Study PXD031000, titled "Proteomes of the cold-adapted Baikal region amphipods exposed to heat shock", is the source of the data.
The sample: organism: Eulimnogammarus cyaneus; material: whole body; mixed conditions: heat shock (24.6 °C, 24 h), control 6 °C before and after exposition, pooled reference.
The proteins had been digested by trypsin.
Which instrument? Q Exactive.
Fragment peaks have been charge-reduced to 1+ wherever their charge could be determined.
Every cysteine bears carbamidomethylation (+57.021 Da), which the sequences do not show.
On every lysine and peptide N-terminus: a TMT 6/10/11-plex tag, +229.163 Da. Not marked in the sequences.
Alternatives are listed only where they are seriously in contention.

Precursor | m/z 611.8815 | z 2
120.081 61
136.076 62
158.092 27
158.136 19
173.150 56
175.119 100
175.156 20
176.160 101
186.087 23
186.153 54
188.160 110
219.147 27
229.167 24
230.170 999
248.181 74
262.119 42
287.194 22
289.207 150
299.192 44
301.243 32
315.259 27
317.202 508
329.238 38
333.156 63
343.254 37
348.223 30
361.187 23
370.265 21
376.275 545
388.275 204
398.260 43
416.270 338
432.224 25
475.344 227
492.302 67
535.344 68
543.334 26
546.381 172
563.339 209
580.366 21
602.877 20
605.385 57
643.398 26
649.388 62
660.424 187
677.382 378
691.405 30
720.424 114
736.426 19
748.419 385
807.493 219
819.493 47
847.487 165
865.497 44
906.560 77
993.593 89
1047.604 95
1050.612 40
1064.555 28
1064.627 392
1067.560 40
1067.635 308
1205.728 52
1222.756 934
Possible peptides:
- SVFNAVK [confident]
Modified residues: only the fixed ones
Molecular formula: C51[13C]8H97N11[15N]2O14
Calculated monoisotopic mass: 1221.7487 Da
Precursor mass error: -0.2 ppm
Precursor neutral mass: 1221.748 Da
Order taken from the database: none
Peaks accounted for: 230.17 (whole tag), 1222.76 (parent), 376.28 (y1), 317.20 (b1), 748.42 (b5), 677.38 (b4), 416.27 (b2), 475.34 (y2), 807.49 (y5), 563.34 (b3), 388.28 (a2), 660.42 (y4), 546.38 (y3), 847.49 (b6), 289.21 (a1), 720.42 (a5), 906.56 (y6), 535.34 (a3), 333.16 (FNA internal), 649.39 (a4), 120.08 (imm(F)), 819.49 (a6), 398.26 (b2-H2O), 262.12 (FN internal), 158.09 (NA-CO internal), 643.40 (y4-NH3), 432.22 (VFNA internal), 361.19 (VFN internal), 186.09 (NA internal), 602.88 (parent-H2O²⁺)